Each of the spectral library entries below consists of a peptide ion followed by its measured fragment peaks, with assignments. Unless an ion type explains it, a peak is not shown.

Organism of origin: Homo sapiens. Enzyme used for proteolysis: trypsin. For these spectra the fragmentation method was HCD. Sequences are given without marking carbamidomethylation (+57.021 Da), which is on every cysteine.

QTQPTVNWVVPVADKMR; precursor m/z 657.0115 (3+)
159.090 100 imm(W)
400.194 4 int. VNW
408.721 21 y7^2+
412.216 5 int. PTVN
434.253 9 y3
598.296 6 int. PTVNW
620.315 11 y5
719.381 6 y6
751.371 6 b7-H2O
769.382 7 b7
816.434 68 y7
915.503 20 y8
937.446 5 b8-H2O
938.435 4 b8-NH3
1014.570 8 y9
1200.647 4 y10
1314.695 3 y11
Reliability: confident

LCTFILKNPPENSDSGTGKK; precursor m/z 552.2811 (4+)
120.080 50 imm(F)
129.101 100 y1-H2O
221.127 29 int. TF-CO
242.185 11 int. LK
246.125 11 a2
249.122 20 int. TF
274.120 22 b2
324.153 8 int. PPE
332.226 5 y3
362.205 8 int. TFI
375.168 7 b3
438.196 8 int. NPPE
469.310 7 int. ILKN
490.296 16 y5
495.773 8 b8^2+
560.263 13 y11^2+
577.327 35 y6
600.277 13 y12-NH3^2+
608.790 45 y12^2+
692.351 16 y7
748.405 5 b6
779.386 15 y8
893.424 15 y9
916.476 3 y17^2+
990.536 12 b8
1004.458 5 y10-H2O
1022.470 8 y10
1102.490 5 y11-NH3
1119.518 14 y11
1198.563 3 y12-H2O
1199.552 5 y12-NH3
1216.572 26 y12
1330.616 3 y13
Reliability: confident